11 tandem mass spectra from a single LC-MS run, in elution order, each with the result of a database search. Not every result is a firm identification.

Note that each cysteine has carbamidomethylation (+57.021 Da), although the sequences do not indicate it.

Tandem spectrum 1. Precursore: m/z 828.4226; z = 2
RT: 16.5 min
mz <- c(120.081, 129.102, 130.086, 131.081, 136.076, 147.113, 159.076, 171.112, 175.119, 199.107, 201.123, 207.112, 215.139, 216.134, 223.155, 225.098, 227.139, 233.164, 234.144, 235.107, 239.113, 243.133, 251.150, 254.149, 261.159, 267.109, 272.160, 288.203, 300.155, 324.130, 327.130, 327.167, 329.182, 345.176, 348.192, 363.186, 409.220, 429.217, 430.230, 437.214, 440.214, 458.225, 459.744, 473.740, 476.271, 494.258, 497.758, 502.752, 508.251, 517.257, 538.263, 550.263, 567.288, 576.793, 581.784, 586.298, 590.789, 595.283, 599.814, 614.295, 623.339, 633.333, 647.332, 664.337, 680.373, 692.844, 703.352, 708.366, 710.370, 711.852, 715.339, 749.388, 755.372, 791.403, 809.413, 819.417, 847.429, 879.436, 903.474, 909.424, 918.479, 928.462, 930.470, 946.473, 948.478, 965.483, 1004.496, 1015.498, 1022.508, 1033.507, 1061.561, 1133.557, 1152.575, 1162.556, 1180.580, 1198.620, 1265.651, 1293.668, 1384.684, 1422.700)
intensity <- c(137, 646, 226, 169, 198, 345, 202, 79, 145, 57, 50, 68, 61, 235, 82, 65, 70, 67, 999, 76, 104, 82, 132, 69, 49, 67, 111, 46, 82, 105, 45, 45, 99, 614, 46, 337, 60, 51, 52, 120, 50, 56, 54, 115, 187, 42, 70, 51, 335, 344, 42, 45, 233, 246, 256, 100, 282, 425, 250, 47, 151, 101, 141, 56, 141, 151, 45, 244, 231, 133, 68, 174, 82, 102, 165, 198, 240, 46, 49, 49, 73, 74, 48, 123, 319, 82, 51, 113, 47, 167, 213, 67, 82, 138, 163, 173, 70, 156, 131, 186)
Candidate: no peptide assigned

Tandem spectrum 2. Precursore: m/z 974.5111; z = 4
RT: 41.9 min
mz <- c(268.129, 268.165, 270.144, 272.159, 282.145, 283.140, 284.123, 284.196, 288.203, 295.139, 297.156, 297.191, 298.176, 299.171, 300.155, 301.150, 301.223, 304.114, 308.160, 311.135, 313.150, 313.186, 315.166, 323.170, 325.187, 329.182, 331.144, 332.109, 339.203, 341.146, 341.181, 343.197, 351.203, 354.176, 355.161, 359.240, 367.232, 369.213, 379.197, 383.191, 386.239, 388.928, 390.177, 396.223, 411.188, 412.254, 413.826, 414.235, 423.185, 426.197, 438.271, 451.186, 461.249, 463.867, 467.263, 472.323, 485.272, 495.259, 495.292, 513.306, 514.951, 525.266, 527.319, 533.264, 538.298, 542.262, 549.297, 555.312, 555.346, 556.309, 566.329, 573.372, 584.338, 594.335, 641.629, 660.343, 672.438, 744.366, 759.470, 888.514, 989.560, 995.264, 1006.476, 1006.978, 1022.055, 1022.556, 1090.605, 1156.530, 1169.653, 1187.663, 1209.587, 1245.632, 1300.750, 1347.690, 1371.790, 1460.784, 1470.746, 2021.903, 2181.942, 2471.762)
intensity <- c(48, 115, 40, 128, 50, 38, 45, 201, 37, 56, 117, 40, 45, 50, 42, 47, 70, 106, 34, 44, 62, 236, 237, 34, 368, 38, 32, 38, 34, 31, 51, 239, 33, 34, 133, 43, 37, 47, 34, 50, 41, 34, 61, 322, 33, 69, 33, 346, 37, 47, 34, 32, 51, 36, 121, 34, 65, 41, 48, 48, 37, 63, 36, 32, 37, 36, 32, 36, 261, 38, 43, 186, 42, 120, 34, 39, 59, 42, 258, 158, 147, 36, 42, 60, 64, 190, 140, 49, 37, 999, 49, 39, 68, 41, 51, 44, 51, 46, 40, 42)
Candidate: VALQTAAAVMGGTQSLHTN[Deamidated]SRDEALALPTTESVTIALR [fair, 65%]; or VALQTAAAVMGGTQSLHTNSRDEALALPTTESVTIALR at M+1 [speculative, 15%]; or VALQTAAAVMGGTQ[Deamidated]SLHTNSRDEALALPTTESVTIALR [speculative, 10%]
The 1 Da shift has two readings: isotope or deamidation.
Annotated peaks under the best match:
y11 1187.663
LQT-H2O internal 325.187
ALQT internal 414.235
y7 759.470
LQT internal 343.197
TAAA internal 315.166
ALQ internal 313.186
b3 284.196
y5 573.372
y8 888.514
y9 989.560
y10 1090.605
y11²⁺ 594.335
TN[Deamidated]S internal 304.114
b4 412.254
y12 1300.750
y19²⁺ 1022.055
y6 672.438
y13 1371.790
PTT-H2O internal 282.145
b5 513.306
QTA internal 301.150
b6-H2O 566.329
y3 359.240
PTT internal 300.155
b6 584.338
QSL internal 329.182
QTA-H2O internal 283.140
y11-H2O 1169.653
y2 288.203
y4 472.323

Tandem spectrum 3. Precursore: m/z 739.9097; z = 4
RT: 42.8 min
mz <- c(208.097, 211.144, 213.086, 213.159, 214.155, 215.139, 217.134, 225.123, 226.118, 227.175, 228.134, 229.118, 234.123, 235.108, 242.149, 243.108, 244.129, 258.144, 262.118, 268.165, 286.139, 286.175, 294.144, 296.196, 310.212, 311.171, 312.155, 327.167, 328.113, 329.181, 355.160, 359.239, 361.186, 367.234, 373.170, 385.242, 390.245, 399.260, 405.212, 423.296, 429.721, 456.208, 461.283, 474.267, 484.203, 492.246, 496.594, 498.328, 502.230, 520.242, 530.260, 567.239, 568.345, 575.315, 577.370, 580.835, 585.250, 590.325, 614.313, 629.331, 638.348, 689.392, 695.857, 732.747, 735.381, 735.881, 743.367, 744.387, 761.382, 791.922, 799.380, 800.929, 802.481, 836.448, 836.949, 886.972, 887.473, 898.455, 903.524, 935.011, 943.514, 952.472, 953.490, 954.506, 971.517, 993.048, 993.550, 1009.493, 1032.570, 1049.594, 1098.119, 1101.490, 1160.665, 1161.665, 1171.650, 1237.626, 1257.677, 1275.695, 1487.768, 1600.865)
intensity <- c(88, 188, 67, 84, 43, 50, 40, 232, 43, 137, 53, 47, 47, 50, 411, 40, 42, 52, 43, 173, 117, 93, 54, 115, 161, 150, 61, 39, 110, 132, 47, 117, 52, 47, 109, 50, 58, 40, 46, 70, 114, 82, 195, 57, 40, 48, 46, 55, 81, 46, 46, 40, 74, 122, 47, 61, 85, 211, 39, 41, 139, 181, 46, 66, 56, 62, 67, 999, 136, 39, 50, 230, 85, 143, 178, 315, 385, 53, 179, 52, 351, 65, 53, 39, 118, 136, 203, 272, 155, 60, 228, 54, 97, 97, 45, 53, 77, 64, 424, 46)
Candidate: LQSLGDFPIVLTALPDDKETLVEASKR at M+1 [firm, 99%]
Annotated peaks:
y13²⁺ 744.387
y13 1487.768
b2 242.149
y16²⁺ M+1 887.473
y17²⁺ 943.514
y16²⁺ 886.972
b2-NH3 225.123
y14²⁺ 800.929
y20²⁺ 1098.119
y5 590.325
y18²⁺ M+1 993.550
y4 461.283
PI internal 211.144
y6 689.392
y8 903.524
y15²⁺ M+1 836.949
y7³⁺ 268.165
PIV internal 310.212
y9 1032.570
b3-H2O 311.171
y15²⁺ 836.448
y11²⁺ 638.348
b7 761.382
y18²⁺ 993.048
b3 329.181
b9 971.517
LGD internal 286.139
PDD internal 328.113
DKE internal 373.170
y10 M+1 1161.665
y10 1160.665
LTA internal 286.175
PDDKE internal 585.250
y7 802.481
IV internal 213.159
PDDK internal 456.208
y23²⁺ 1257.677
PIVL internal 423.296
PD internal 213.086
b7-H2O 743.367
y11 1275.695
y13-NH3²⁺ 735.881
b3-NH3 312.155
y10²⁺ 580.835
y19²⁺ 1049.594
y3 390.245
y13-H2O²⁺ 735.381
KE internal 258.144
VLTA internal 385.242
LT internal 215.139
DKE-H2O internal 355.160
VE internal 229.118
y14 1600.865
y12²⁺ 695.857
y13³⁺ 496.594
y21²⁺ 1171.650
a2 214.155
DK internal 244.129
LTAL internal 399.260
y14-H2O²⁺ 791.922
b6 614.313

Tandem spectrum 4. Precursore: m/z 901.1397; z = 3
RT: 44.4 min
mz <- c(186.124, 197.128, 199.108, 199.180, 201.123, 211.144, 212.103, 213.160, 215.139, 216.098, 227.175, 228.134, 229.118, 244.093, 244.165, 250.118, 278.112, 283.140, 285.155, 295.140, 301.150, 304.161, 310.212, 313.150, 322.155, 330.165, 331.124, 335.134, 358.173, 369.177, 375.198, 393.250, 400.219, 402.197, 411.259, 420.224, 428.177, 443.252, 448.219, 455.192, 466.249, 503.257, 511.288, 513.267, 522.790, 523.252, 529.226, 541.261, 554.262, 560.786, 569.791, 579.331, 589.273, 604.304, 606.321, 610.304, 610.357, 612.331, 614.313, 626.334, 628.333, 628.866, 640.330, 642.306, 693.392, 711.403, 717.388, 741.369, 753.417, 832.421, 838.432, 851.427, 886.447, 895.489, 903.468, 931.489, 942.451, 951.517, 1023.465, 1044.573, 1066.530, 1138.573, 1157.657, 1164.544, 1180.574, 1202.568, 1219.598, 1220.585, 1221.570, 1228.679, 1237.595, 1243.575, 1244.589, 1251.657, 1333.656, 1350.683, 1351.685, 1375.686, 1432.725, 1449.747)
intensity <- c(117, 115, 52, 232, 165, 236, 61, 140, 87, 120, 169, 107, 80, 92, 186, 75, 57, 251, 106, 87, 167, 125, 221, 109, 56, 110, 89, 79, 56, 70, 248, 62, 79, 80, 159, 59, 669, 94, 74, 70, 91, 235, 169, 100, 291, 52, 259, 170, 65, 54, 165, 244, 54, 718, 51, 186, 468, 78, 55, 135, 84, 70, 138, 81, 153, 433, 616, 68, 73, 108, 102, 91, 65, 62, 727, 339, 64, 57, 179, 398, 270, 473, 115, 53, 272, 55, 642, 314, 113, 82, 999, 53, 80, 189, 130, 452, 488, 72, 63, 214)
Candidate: DGKPIVTPSQDIVLGNYWLTQAER at M+1 [firm, 99%]
Annotated peaks:
y10 1237.595
y7 903.468
y5 604.304
PSQD internal 428.177
y6 717.388
y11 M+1 1351.685
b11 1138.573
b6 610.357
y11 1350.683
b7 711.403
y9 1180.574
y8 1066.530
b3-H2O 283.140
y3 375.198
PI internal 211.144
y4 503.257
PIV internal 310.212
y12 1449.747
b12 1251.657
PSQDI internal 541.261
b5 511.288
b3 301.150
b11²⁺ 569.791
VT internal 201.123
PIVT internal 411.259
b7-H2O 693.392
IV internal 213.160
PSQDIV internal 640.330
b12²⁺ 626.334
y11-NH3 1333.656
y2 304.161
SQ internal 216.098
GK internal 186.124
LT-H2O internal 197.128
PSQ internal 313.150
LGN internal 285.155
QD internal 244.093
SQD internal 331.124
LT internal 215.139
PSQ-H2O internal 295.140
DI internal 229.118
GNY internal 335.134
NY-CO internal 250.118
LGNY internal 448.219
y7-NH3 886.447
y12-NH3 1432.725
b9 895.489
NY internal 278.112
y3-NH3 358.173
b11-H2O²⁺ 560.786
TP internal 199.108

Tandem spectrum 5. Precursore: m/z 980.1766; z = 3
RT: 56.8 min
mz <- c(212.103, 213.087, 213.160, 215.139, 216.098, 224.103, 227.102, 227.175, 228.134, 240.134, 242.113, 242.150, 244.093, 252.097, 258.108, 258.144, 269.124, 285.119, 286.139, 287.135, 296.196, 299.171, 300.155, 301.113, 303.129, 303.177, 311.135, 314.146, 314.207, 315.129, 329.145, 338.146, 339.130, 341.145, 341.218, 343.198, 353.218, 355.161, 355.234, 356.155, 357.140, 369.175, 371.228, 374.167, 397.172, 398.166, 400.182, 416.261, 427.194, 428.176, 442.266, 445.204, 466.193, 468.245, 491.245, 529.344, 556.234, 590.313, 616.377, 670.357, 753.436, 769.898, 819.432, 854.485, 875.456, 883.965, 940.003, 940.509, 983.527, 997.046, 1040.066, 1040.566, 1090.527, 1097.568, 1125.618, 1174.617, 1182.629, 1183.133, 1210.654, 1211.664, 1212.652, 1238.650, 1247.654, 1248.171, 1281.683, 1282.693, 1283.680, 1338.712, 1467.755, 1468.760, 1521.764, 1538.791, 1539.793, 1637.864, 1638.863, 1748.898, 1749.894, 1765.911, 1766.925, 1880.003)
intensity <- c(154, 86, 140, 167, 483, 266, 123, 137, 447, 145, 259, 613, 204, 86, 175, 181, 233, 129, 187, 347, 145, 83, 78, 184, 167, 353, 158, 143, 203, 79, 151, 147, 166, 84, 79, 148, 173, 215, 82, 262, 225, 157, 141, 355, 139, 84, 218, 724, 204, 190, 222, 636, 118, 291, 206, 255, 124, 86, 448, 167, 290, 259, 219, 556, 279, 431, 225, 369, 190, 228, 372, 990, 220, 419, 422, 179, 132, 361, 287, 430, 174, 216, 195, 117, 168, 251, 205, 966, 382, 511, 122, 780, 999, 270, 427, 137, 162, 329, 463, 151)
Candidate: ASDNAQDGVSLIQVAEGALNETHSILQR at M+2 [fair, 75%]; or ASDN[Deamidated]AQDGVSLIQVAEGALNETHSILQR at M+1 [speculative, 5%]
The 1 Da shift has two readings: isotope or deamidation.
Annotated peaks under the best match:
y14 M+1 1539.793
y19²⁺ M+1 1040.566
y12 1338.712
y14 1538.791
y3 416.261
GAL internal 242.150
y7 854.485
y13 M+1 1468.760
y16 M+1 1766.925
y5 616.377
y10 M+1 1211.664
y15 M+1 1638.863
y9 1097.568
y13 1467.755
y19²⁺ 1040.066
y17²⁺ M+1 940.509
y2 303.177
y16 1765.911
y6 753.436
y10 1210.654
y15 1637.864
y14²⁺ 769.898
y4 529.344
y11 M+1 1282.693
y17²⁺ 940.003
SLIQ internal 442.266
y15²⁺ 819.432
QDGV internal 400.182
SLI internal 314.207
y8 983.527
DNA internal 301.113
AEG internal 258.108
y11 1281.683
y16-NH3 M+1 1749.894
AEGA internal 329.145
SLI-H2O internal 296.196
NAQ internal 314.146
y16-NH3 1748.898
y14-NH3 1521.764
QVA internal 299.171
LIQ internal 355.234
IQV internal 341.218
AQD internal 315.129
VAE internal 300.155

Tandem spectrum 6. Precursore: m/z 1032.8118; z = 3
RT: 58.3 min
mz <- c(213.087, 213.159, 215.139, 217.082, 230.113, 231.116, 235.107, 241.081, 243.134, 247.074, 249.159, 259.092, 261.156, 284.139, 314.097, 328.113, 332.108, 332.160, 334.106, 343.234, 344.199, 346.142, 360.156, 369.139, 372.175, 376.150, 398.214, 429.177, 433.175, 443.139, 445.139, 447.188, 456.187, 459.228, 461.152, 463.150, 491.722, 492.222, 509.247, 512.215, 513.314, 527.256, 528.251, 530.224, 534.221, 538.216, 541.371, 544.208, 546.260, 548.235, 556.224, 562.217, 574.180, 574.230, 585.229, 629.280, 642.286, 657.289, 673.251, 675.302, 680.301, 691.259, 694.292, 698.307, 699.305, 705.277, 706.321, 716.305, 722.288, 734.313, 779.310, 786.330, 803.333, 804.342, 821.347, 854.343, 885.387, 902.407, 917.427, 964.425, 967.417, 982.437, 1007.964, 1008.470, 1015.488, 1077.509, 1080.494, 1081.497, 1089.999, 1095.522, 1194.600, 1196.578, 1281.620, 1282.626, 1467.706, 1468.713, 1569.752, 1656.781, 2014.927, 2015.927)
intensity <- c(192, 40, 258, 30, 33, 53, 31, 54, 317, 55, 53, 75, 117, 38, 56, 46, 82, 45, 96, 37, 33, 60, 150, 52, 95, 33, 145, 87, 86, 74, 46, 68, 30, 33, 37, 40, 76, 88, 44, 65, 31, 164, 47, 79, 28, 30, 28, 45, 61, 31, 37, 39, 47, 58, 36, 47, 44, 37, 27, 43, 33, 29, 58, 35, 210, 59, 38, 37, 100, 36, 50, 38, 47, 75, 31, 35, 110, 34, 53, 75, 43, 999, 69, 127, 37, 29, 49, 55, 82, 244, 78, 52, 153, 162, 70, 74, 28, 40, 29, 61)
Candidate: LEESDMVLYPDFSTWSVLPWGDEHGGK at M+2 [firm, 99%]
Annotated peaks:
y9 982.437
b2 243.134
a2 215.139
y10 1095.522
y7 699.305
PD internal 213.087
y5 527.256
y12 M+1 1282.626
y12 1281.620
PDF internal 360.156
y4 398.214
y18²⁺ M+1 1008.470
y3 261.156
y8 885.387
PWGDEH internal 722.288
SDM internal 334.106
b3 372.175
y9²⁺ M+1 492.222
SDMV internal 433.175
ESD internal 332.108
y11 1194.600
y9²⁺ 491.722
b7 804.342
EE internal 259.092
y9-H2O 964.425
y13 M+1 1468.713
y13 1467.706
y18²⁺ 1007.964
PDFS internal 447.188
y18 M+1 2015.927
DMV internal 346.142
b6 705.277
b5 574.230
ESD-H2O internal 314.097
b9 M+1 1081.497
DM internal 247.074
EE-H2O internal 241.081
b8 917.427
MV internal 231.116
b9 1080.494
y6 642.286
y5-H2O 509.247
VL internal 213.159
ESDM internal 463.150
PW internal 284.139
b7-H2O 786.330
EESD internal 461.152
b5-H2O 556.224
PDFSTW internal 734.313
PWGDE internal 585.229
DMVL internal 459.228
YPD internal 376.150
MVL internal 344.199
PDFST internal 548.235
FS internal 235.107
PWGD internal 456.187
ES internal 217.082
y18 2014.927
y10-H2O 1077.509

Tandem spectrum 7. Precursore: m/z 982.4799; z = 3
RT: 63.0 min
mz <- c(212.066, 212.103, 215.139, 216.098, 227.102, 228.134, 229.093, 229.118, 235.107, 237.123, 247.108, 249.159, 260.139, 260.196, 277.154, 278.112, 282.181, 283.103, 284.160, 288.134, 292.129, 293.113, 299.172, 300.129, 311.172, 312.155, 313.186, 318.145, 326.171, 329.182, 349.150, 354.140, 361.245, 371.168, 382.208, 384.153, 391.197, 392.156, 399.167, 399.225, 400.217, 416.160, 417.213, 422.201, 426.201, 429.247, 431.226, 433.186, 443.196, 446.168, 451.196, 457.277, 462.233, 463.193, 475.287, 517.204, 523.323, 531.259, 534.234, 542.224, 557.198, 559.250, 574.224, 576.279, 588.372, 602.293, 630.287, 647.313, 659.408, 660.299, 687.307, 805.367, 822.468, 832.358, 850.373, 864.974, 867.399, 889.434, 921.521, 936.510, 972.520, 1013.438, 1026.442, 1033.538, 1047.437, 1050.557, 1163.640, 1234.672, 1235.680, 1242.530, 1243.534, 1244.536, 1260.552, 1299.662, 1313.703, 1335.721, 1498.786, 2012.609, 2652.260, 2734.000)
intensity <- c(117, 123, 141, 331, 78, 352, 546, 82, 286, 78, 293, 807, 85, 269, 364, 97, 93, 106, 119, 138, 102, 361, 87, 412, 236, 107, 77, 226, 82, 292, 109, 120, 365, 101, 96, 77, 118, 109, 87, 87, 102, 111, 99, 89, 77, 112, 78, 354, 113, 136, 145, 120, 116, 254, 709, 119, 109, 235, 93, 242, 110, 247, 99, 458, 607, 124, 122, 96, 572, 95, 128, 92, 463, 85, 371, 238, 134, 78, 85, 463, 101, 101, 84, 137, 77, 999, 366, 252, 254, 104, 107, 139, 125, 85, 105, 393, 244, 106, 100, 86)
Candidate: YINNAAGYYETWYTALNNYALNTLK at M+1 [firm, 99%]
Annotated peaks:
y9 1050.557
a2 249.159
y4 475.287
y5 588.372
y6 659.408
NN internal 229.093
y7 822.468
y8 936.510
b5 576.279
NNA internal 300.129
y12 1335.721
b8-NH3 850.373
y10 1163.640
y3 361.245
b2 277.154
YE internal 293.113
TWY-H2O internal 433.186
IN internal 228.134
NT internal 216.098
LNT internal 329.182
YA internal 235.107
y2 260.196
NNYA internal 463.193
y11 M+1 1235.680
y11 1234.672
b5-NH3 559.250
y13 1498.786
LNT-H2O internal 311.172
TWY internal 451.196
TL internal 215.139
b11-NH3 M+1 1244.536
TW internal 288.134
y9-NH3 1033.538
b8 867.399
b7-NH3 687.307
b11 1260.552
b6-NH3 630.287
y4-H2O 457.277
b3 391.197
NYAL internal 462.233
NNY internal 392.156
NYA internal 349.150
b11-NH3 1243.534
b11-H2O 1242.530
AGY internal 292.129
TALN internal 400.217
b9-NH3 1013.438
NNAA internal 371.168
NY internal 278.112
b6 647.313
ALN internal 299.172
TW-CO internal 260.139
GYY internal 384.153

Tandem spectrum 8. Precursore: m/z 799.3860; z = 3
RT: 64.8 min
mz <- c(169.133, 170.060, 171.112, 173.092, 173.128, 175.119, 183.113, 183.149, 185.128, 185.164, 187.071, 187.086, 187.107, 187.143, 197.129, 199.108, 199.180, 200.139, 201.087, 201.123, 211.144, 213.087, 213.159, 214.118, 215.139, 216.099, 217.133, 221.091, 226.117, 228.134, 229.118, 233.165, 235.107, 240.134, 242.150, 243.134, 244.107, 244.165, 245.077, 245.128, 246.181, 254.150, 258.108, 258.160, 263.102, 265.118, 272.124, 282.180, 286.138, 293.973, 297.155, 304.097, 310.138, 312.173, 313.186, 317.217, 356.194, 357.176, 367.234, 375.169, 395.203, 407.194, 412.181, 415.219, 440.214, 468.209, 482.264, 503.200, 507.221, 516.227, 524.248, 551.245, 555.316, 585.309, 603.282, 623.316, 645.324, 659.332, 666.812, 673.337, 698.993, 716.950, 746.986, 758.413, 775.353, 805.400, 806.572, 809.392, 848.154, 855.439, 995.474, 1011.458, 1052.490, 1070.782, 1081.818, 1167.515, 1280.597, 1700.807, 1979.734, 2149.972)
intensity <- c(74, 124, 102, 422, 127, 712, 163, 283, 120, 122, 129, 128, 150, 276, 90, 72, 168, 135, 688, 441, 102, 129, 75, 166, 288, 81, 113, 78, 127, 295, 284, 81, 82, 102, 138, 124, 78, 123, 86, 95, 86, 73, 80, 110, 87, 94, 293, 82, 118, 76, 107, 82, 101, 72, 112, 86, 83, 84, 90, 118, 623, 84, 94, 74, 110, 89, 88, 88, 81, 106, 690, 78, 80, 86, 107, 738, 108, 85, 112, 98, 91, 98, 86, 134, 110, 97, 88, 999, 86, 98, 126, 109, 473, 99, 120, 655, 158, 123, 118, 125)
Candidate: AEMN[Deamidated]GVVNLSVLDGWWVEGYR at M+1 [tentative, 50%]; or AEMNGVVN[Deamidated]LSVLDGWWVEGYR at M+1 [speculative, 35%]
Annotated peaks under the best match:
y6 809.392
y5 623.316
y1 175.119
y4 524.248
b2 201.087
y9 1167.515
y3 395.203
y8 1052.490
a2 173.092
N[Deamidated]GV internal 272.124
y10 1280.597
y7 995.474
LDG internal 286.138
VVN internal 313.186
MN[Deamidated]G internal 304.097
y4-NH3 507.221
SVLD internal 415.219

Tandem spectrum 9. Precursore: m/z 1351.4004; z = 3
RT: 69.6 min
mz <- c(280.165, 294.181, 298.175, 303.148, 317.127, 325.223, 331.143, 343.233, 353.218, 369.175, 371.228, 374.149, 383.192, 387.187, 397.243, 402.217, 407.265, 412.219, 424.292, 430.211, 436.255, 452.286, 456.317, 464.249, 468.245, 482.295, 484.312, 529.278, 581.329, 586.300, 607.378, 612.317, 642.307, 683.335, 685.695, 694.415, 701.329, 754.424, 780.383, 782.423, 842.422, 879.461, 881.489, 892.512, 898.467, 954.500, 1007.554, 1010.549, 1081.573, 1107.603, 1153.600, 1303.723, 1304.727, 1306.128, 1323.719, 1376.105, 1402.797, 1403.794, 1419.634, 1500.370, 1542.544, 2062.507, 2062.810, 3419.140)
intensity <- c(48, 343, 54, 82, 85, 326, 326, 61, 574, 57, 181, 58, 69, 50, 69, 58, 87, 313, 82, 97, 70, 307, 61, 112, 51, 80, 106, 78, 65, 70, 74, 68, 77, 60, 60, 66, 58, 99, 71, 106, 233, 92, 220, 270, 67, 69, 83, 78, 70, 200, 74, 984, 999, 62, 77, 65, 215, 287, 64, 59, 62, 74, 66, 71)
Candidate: TVGIINEDPLTGITEIAEPVGVVCGIVPVTNPTSTVIFK at M+2 [good, 90%]
Annotated peaks:
y12 M+1 1304.727
y12 1303.723
b4-H2O 353.218
y2 294.181
CGI internal 331.143
PVTN internal 412.219
PVGVV internal 452.286
y13 M+1 1403.794
y8 892.512
b8 842.422
y13 1402.797
y10 1107.603
b4 371.228
b5 484.312
VCGI internal 430.211
y3 407.265
VCG internal 317.127
PLTGI internal 482.295
b13 1323.719
b11 1153.600
y5 607.378
VPVT internal 397.243
EPVG internal 383.192
PVGVVC internal 612.317
y6 694.415
b6-NH3 581.329
a5 456.317
a4 343.233
PVT internal 298.175
PTST internal 387.187
PVT-H2O internal 280.165

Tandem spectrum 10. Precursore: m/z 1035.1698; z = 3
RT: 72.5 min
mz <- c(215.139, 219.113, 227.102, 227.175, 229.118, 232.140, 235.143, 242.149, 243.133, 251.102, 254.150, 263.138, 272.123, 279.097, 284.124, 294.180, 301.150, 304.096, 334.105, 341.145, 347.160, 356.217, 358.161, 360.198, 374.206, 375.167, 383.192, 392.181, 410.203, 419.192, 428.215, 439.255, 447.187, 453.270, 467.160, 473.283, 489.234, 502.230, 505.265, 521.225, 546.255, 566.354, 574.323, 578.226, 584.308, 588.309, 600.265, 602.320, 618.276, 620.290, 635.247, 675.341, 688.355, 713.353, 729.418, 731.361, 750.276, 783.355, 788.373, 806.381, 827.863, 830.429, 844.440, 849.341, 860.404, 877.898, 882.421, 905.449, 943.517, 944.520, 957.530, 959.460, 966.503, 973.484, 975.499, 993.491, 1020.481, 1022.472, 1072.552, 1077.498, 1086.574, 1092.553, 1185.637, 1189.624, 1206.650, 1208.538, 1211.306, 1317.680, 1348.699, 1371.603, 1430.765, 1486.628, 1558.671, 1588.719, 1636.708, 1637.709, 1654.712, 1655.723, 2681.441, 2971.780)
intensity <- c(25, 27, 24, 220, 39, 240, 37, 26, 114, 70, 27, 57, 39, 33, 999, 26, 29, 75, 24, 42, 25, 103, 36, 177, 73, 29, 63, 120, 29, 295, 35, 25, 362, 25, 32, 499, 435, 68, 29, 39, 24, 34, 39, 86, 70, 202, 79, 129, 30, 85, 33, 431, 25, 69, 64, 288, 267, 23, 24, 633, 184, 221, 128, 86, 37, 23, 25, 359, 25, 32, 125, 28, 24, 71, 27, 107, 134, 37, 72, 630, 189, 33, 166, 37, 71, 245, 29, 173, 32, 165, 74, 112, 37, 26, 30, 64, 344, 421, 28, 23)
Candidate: ILEPIYDLEVYVPADYMGDVMSDLQGR at M+2 [firm, 99%]
Annotated peaks:
PAD internal 284.124
y7 806.381
y10 1077.498
y4 473.283
PIYD internal 489.234
y6 675.341
y15 M+1 1655.723
PADY internal 447.187
y8 905.449
y15 1654.712
PIYDLE internal 731.361
y11 1208.538
y2 232.140
b2 227.175
y5 588.309
b9 1086.574
y15²⁺ 827.863
y3 360.198
b10 1185.637
y12 1371.603
y9 1020.481
PIYDL internal 602.320
b7 844.440
b8 957.530
IYD internal 392.181
LE internal 243.133
y13 1486.628
b3 356.217
PADYM internal 578.226
MGD internal 304.096
PIY internal 374.206
YD-CO internal 251.102
y9-NH3²⁺ 502.230
b6 729.418
y15-H2O M+1 1637.709
VPAD internal 383.192
VY internal 263.138
YDLE internal 521.225
GDV internal 272.123
DL internal 229.118
VY-CO internal 235.143
DLE internal 358.161
b5 566.354
YD internal 279.097
PADYMG internal 635.247
b11 1348.699
DYMG internal 467.160
y15-H2O 1636.708
IYDL internal 505.265
LQ internal 242.149
b4 453.270
LE-CO internal 215.139
MSD internal 334.105
EP internal 227.102
y7-H2O 788.373

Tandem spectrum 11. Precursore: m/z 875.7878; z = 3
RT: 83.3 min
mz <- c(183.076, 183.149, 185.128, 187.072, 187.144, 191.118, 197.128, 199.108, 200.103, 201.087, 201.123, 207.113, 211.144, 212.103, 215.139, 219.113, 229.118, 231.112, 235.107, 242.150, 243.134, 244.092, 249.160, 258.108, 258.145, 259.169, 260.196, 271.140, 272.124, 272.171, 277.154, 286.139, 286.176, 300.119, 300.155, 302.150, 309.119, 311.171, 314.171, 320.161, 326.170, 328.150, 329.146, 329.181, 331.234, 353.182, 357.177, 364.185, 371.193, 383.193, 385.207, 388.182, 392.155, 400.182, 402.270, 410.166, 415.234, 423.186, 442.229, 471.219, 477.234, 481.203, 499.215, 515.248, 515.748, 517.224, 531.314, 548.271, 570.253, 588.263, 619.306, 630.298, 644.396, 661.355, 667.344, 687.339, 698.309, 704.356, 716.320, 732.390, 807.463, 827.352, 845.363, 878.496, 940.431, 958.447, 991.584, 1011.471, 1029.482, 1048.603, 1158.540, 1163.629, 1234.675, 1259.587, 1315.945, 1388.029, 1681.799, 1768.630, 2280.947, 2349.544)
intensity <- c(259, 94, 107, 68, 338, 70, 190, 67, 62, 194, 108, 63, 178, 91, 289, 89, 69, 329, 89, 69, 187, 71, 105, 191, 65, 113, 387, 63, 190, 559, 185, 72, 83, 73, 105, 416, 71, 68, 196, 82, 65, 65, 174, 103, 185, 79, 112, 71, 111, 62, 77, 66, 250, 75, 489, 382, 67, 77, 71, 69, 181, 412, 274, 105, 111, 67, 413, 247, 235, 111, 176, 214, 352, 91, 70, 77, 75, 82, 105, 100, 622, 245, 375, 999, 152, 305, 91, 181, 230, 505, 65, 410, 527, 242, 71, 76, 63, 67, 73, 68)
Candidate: EAGSTAAQEIAFTIADGIAYIEAALK at M+1 [firm, 99%]
Annotated peaks:
y8 878.496
y7 807.463
y12 1234.675
y10 1048.603
y4 402.270
AFT-H2O internal 302.150
y5 531.314
y11 1163.629
y2 260.196
b9 845.363
y6 644.396
TI-CO internal 187.144
b10 958.447
TI internal 215.139
b6-H2O 499.215
b2-H2O 183.076
b9-H2O 827.352
b13-H2O 1259.587
b7-H2O 570.253
b11 1029.482
EIA internal 314.171
b2 201.087
b3 258.108
TI-H2O internal 197.128
EAA internal 272.124
EI internal 243.134
YI internal 277.154
y3 331.234
b11-H2O 1011.471
AYIE internal 477.234
AQE internal 329.146
b10-H2O 940.431
IADG internal 357.177
QEI internal 371.193
b7 588.263
IA internal 185.128
b8 716.320
IAD internal 300.155
YI-CO internal 249.160
y9 991.584
AY internal 235.107
AF internal 219.113
TIA internal 286.176
AFT internal 320.161
QEI-H2O internal 353.182
IEAA internal 385.207
AAQE internal 400.182
b8-H2O 698.309
DGI internal 286.139
AQEI internal 442.229
ADG internal 244.092
AF-CO internal 191.118
GIA internal 242.150
AD internal 187.072
b6 517.224
b12-H2O 1158.540
AY-CO internal 207.113
AAQ internal 271.140
AQ internal 200.103

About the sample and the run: enzyme=trypsin. For these measurements the instrument was Q Exactive and fragmentation was done by HCD.